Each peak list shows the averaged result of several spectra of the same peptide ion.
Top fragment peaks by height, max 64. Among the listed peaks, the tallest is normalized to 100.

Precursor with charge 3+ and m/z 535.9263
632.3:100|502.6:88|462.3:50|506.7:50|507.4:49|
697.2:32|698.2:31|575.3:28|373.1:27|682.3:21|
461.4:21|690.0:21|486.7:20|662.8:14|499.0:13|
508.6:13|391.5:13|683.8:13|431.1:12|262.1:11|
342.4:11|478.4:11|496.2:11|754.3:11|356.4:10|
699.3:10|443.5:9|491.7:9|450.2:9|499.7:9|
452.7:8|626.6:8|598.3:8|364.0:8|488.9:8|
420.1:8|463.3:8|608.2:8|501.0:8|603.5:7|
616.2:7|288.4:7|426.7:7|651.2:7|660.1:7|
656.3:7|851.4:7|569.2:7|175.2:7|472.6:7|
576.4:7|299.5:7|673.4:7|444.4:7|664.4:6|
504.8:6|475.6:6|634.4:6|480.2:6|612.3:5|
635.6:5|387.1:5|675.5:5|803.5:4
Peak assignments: 262.1 (y2 +DK); 462.3 (y4 +AE); 575.3 (y5 +L); 632.3 (y6 +G); 502.6 (y9++ +EEL); 697.2 (y12++ +EPY); 431.1 (b7++); 507.4 (b9-H2O++); 373.1 (y7++ or y3-H2O); 463.3 (y4 isotope); 576.4 (y5 isotope)
Putative peptide: NVEPYEELGLAEDK (confidence 99%)
Chemical formula: C70H108N16O27
Calculated mass: 1604.7570 Da
Intensity explained: 43%
Species: Escherichia coli
Order not shown by the fragments: N1-V2, E3-Y5, A11-E12, D13-K14

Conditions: The sample derives from Escherichia coli. These are CID spectra. Fragment masses are of low resolution, good to about 0.5 m/z.